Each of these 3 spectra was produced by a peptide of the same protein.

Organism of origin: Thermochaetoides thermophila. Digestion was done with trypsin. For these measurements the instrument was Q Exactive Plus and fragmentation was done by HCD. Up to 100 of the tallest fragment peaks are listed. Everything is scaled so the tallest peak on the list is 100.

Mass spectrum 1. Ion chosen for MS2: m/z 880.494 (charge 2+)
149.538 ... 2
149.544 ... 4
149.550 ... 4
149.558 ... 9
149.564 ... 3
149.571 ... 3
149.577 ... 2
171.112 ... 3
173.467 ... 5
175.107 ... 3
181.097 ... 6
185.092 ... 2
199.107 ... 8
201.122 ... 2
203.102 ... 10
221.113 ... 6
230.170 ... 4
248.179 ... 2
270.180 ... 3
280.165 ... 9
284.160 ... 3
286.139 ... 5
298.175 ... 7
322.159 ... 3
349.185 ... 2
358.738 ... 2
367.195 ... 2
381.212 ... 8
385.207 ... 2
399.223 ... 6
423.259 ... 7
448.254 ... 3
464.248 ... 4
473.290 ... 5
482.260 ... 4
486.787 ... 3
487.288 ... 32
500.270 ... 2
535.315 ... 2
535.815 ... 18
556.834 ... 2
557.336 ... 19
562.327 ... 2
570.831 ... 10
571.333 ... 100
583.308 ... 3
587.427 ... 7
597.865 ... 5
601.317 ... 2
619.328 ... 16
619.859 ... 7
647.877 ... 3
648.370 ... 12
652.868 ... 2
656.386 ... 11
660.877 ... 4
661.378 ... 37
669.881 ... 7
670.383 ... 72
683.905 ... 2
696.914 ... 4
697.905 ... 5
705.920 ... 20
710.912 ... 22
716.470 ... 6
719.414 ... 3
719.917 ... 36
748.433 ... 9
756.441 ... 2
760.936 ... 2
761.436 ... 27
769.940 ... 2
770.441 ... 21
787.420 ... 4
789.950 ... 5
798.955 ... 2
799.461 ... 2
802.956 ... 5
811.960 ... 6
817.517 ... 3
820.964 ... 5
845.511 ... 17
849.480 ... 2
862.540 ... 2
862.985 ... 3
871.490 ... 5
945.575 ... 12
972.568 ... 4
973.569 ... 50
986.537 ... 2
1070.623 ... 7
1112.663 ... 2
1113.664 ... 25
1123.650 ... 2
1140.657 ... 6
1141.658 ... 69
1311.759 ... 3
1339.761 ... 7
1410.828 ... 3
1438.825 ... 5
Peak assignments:
| m/z | ion |
|---|---|
| 171.112 | internal-PT-CO |
| 181.097 | internal-PT-H2O |
| 199.107 | internal-PT |
| 201.122 | internal-TV |
| 203.102 | y2-H2O |
| 221.113 | y2 |
| 230.170 | cleaved tag |
| 280.165 | internal-PTV-H2O |
| 298.175 | internal-PTV |
| 322.159 | y3 |
| 367.195 | internal-PAPT |
| 399.223 | internal-PTVT |
| 500.270 | internal-PTVTT |
| 562.327 | b6-H2O^2+ |
| 571.333 | b6^2+ |
| 587.427 | b1 |
| 601.317 | y6-H2O |
| 619.328 | y6 |
| 619.859 | b7^2+ |
| 661.378 | b8-H2O^2+ |
| 670.383 | b8^2+ |
| 710.912 | b9-H2O^2+ |
| 716.470 | b2 |
| 719.917 | b9^2+ |
| 761.436 | b10-H2O^2+ |
| 770.441 | b10^2+ |
| 787.420 | y8 |
| 811.960 | b11-H2O^2+ |
| 817.517 | a3 |
| 820.964 | b11^2+ |
| 845.511 | b3 |
| 871.490 | prec-H2O^2+ |
| 945.575 | a4 |
| 973.569 | b4 |
| 1070.623 | b5 |
| 1113.664 | a6 |
| 1123.650 | b6-H2O |
| 1141.658 | b6 |
| 1311.759 | a8 |
| 1339.761 | b8 |
| 1410.828 | a9 |
| 1438.825 | b9 |
Interpretation: [+229.1629]-K[+229.1629]EEQPAPTVTTT - 0.99

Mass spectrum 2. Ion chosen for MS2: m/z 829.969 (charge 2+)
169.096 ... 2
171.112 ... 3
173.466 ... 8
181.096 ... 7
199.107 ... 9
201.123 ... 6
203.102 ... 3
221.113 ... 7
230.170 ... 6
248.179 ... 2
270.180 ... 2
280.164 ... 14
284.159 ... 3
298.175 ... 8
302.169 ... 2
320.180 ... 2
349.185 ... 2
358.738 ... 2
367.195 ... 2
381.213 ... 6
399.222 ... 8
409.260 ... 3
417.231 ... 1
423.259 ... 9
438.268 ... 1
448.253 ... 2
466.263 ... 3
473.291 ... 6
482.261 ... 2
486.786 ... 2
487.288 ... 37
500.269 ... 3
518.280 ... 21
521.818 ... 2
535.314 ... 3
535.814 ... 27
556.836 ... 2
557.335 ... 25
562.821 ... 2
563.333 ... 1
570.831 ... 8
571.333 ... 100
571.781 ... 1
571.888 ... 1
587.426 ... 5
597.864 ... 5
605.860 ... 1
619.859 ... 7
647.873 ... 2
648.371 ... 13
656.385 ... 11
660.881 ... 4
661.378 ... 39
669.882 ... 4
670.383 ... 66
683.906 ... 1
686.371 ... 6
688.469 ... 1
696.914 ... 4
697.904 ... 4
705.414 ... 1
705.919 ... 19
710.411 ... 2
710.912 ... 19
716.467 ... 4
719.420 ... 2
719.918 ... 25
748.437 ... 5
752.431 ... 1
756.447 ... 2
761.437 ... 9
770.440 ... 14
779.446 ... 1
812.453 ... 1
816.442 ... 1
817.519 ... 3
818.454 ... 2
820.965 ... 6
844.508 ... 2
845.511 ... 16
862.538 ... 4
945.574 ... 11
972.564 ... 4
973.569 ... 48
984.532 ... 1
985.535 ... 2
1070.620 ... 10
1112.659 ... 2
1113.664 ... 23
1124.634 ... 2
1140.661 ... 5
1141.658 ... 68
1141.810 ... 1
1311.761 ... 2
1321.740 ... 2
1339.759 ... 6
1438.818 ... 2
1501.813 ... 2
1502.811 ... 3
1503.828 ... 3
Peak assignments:
| m/z | ion |
|---|---|
| 169.096 | internal-PA |
| 171.112 | internal-PT-CO |
| 181.096 | internal-PT-H2O |
| 199.107 | internal-PT |
| 201.123 | internal-TV |
| 203.102 | y2-H2O |
| 221.113 | y2 |
| 230.170 | cleaved tag |
| 280.164 | internal-PTV-H2O |
| 298.175 | internal-PTV |
| 302.169 | y3-H2O |
| 320.180 | y3 |
| 367.195 | internal-PAPT |
| 399.222 | internal-PTVT |
| 466.263 | internal-PAPTV |
| 500.269 | y5-H2O |
| 518.280 | y5 |
| 535.814 | b5^2+ |
| 562.821 | b6-NH3^2+ |
| 571.333 | b6^2+ |
| 587.426 | b1 |
| 619.859 | b7^2+ |
| 661.378 | b8-H2O^2+ |
| 670.383 | b8^2+ |
| 686.371 | y7 |
| 688.469 | a2 |
| 710.912 | b9-H2O^2+ |
| 716.467 | b2 |
| 719.918 | b9^2+ |
| 761.437 | b10-H2O^2+ |
| 770.440 | b10^2+ |
| 817.519 | a3 |
| 820.965 | prec-H2O^2+ |
| 845.511 | b3 |
| 945.574 | a4 |
| 973.569 | b4 |
| 1070.620 | b5 |
| 1113.664 | a6 |
| 1124.634 | b6-NH3 |
| 1141.658 | b6 |
| 1311.761 | a8 |
| 1321.740 | b8-H2O |
| 1339.759 | b8 |
| 1438.818 | b9 |
Interpretation: [+229.1629]-K[+229.1629]EEQPAPTVTT - 0.99

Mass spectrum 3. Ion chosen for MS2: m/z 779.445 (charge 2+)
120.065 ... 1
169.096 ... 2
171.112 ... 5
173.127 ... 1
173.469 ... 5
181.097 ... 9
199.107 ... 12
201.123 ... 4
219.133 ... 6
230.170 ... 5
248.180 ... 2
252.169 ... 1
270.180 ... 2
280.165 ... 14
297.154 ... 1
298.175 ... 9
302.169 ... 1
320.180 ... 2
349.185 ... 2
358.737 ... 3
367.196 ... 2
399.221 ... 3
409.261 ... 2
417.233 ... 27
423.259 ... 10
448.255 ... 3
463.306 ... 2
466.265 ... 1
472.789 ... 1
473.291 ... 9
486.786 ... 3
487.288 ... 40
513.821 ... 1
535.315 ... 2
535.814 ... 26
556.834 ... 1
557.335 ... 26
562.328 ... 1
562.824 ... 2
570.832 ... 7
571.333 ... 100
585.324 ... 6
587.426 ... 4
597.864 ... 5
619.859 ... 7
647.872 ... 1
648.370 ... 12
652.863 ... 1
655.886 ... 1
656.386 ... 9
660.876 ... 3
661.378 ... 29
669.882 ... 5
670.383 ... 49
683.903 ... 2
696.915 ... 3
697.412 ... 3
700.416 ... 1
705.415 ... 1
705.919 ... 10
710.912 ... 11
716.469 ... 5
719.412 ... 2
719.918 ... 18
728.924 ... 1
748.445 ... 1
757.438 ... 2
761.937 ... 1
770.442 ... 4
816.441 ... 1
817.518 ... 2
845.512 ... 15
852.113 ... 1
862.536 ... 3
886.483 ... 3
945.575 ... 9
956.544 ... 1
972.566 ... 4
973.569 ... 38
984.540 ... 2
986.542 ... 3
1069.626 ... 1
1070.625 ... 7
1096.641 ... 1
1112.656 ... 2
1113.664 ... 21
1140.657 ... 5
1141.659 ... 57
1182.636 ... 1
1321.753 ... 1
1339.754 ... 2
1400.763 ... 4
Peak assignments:
| m/z | ion |
|---|---|
| 120.065 | y1 |
| 169.096 | internal-PA |
| 171.112 | internal-PT-CO |
| 181.097 | internal-PT-H2O |
| 199.107 | internal-PT |
| 201.123 | y2-H2O |
| 219.133 | y2 |
| 230.170 | cleaved tag |
| 280.165 | internal-PTV-H2O |
| 297.154 | internal-QPA |
| 298.175 | internal-PTV |
| 302.169 | y3-H2O |
| 320.180 | y3 |
| 367.196 | internal-PAPT |
| 399.221 | y4-H2O |
| 417.233 | y4 |
| 466.265 | internal-PAPTV |
| 535.814 | b5^2+ |
| 562.328 | b6-H2O^2+ |
| 562.824 | b6-NH3^2+ |
| 571.333 | b6^2+ |
| 585.324 | y6 |
| 587.426 | b1 |
| 619.859 | b7^2+ |
| 661.378 | b8-H2O^2+ |
| 670.383 | b8^2+ |
| 710.912 | b9-H2O^2+ |
| 716.469 | b2 |
| 719.918 | b9^2+ |
| 770.442 | prec-H2O^2+ |
| 817.518 | a3 |
| 845.512 | b3 |
| 945.575 | a4 |
| 956.544 | b4-NH3 |
| 973.569 | b4 |
| 1070.625 | b5 |
| 1113.664 | a6 |
| 1141.659 | b6 |
| 1321.753 | b8-H2O |
| 1339.754 | b8 |
Interpretation: [+229.1629]-K[+229.1629]EEQPAPTVT - 0.99

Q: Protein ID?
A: Uncharacterized protein (CTHT_0021640, G0S3L0, Chaetomium thermophilum).

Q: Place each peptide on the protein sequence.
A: KEEQPAPTVT (149-158), KEEQPAPTVTT (149-159), KEEQPAPTVTTT (149-160).

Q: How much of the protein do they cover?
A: 12 of its 168 residues (7%).